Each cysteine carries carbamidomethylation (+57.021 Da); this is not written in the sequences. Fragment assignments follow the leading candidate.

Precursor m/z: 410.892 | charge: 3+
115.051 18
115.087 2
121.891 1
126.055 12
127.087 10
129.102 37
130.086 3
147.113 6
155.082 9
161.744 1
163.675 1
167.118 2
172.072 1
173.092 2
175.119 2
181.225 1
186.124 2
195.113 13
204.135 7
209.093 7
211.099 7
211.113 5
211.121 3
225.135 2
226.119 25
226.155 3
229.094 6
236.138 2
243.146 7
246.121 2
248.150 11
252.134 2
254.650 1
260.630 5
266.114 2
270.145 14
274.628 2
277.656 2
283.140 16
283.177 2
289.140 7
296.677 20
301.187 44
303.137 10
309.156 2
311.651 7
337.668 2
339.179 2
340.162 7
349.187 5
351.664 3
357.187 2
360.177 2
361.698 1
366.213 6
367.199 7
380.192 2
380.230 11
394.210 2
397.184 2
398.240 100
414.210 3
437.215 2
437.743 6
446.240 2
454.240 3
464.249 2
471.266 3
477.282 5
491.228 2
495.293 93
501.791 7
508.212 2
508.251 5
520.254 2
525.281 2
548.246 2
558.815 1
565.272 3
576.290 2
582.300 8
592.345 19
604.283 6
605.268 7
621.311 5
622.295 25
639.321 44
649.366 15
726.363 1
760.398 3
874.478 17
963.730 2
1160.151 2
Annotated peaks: 147.113 [y(1) +K], 204.135 [y(2) +G], 301.187 [y(3) +P], 398.240 [y(4) +P], 495.293 [y(5) +P], 248.150 [y(5)^2+], 592.345 [y(6) +P], 296.677 [y(6)^2+], 649.366 [y(7) +G], 874.478 [y(9) +PQ], 437.743 [y(9)^2+], 501.791 [y(10)^2+ +K], 558.815 [y(11)^2+ +N], 115.051 [b(2) +GG], 229.094 [b(3) +N], 357.187 [b(4) +K], 454.240 [b(5) +P], 582.300 [b(6) +Q], 639.321 [b(7) +G], 129.102 [y(1)-H2O], 130.086 [y(1)-NH3], 186.124 [y(2)-H2O], 283.177 [y(3)-H2O], 380.230 [y(4)-H2O], 760.398 [y(8)-NH3], 339.179 [b(4)-H2O], 340.162 [b(4)-NH3], 437.215 [b(5)-NH3], 565.272 [b(6)-NH3], 283.140 [b(6)-NH3^2+], 621.311 [b(7)-H2O], 622.295 [b(7)-NH3], 311.651 [b(7)-NH3^2+], 360.177 [b(8)-NH3^2+], 127.087 [GP-CO internal], 155.082 [GP internal], 167.118 [PP-CO internal], 172.072 [GN internal], 195.113 [PP internal], 226.119 [PQ internal], 226.155 [KP internal], 243.146 [NK internal], 252.134 [GPP internal], 349.187 [GPPP internal], 380.192 [PQGP internal], 446.240 [PPPPG internal]
Rank 1: GGNKPQGPPPPGK
Probability: 99%
Calculated monoisotopic mass: 1229.6517 Da
Precursor neutral mass: 1229.654 Da
Residues the ladder does not order: none

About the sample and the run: Taxon: Homo sapiens. Experimental condition: material: stimulated saliva; extract: LysC and trypsin digest; method: nano-LC C18 reversed phase, Q Exactive HF, top12 DDA HCD. MS/MS fragmentation: HCD.